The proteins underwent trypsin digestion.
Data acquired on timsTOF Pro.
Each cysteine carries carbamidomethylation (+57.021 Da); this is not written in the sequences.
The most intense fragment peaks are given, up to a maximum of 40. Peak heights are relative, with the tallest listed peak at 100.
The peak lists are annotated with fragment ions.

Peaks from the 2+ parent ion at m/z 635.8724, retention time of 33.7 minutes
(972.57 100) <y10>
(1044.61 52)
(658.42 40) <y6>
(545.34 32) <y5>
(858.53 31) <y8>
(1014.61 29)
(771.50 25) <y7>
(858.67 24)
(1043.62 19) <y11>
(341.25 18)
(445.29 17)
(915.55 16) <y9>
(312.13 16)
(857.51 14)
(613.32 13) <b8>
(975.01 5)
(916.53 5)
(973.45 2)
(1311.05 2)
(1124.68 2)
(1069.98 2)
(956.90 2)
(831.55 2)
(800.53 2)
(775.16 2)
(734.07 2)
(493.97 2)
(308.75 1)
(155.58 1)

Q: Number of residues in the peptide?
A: It contains 14 residues.

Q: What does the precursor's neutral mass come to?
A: Taking the proton mass 1.00728 off the m/z and then multiplying by 2 gives 1269.730 Da.

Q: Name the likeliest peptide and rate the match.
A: GGIAGGSILTGVLR (prob. 0.99)

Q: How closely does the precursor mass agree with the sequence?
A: Error -8.1 ppm vs. calculated m/z 635.8775.